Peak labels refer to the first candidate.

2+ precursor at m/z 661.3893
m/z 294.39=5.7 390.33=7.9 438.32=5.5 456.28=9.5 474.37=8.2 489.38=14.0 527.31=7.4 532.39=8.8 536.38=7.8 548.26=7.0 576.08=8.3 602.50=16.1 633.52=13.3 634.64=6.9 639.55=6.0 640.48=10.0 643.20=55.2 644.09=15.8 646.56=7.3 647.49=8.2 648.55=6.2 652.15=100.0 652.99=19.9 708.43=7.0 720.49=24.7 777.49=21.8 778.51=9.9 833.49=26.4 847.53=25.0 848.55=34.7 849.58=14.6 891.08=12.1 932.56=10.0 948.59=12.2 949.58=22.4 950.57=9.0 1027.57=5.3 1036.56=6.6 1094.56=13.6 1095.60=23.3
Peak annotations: y5 (532.39) | y6 (633.52) | y7 (720.49) | y8 (833.49) | y9 (932.56) | y10 (1095.60) | y10++ (548.26) | b3 (390.33) | b4 (489.38) | b5 (602.50) | parent-H2O++ (652.15) | y6 isotope (634.64)
First choice: LLYVISTTLGNK (high)
Mods: none; Chemical formula: C61H104N14O18; Theoretical neutral mass: 1320.7653 Da; Share of listed intensity explained: 41%; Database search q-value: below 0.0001; Order taken from the database: T8-K12

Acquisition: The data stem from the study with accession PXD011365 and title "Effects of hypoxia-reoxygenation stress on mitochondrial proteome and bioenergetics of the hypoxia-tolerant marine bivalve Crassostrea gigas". Taxon: Magallana gigas. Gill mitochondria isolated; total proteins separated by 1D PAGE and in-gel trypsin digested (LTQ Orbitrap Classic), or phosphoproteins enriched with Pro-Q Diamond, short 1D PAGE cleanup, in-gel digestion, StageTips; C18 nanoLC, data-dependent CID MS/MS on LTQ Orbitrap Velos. Conditions of this sample: material: gill mitochondria; extract: phosphoprotein-enriched mitochondrial proteins. Proteolysis was carried out with trypsin. Fragment tolerance: 0.5 m/z.